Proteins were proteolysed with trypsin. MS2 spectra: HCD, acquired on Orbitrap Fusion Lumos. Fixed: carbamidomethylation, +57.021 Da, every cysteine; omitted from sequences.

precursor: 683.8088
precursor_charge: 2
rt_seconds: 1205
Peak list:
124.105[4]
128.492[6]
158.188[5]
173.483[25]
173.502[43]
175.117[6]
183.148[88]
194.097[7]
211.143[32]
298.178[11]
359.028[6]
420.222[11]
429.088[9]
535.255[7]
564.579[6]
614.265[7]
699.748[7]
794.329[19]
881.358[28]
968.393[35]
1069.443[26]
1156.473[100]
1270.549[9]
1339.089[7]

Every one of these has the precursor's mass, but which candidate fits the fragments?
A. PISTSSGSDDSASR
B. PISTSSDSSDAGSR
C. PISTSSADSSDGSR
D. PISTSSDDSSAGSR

Answer: A

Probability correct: 99%
Peak assignments: 175.117 = y1 | 183.148 = a2 | 211.143 = b2 | 298.178 = b3 | 420.222 = y4 | 535.255 = y5 | 794.329 = y8 | 881.358 = y9 | 968.393 = y10 | 1069.443 = y11 | 1156.473 = y12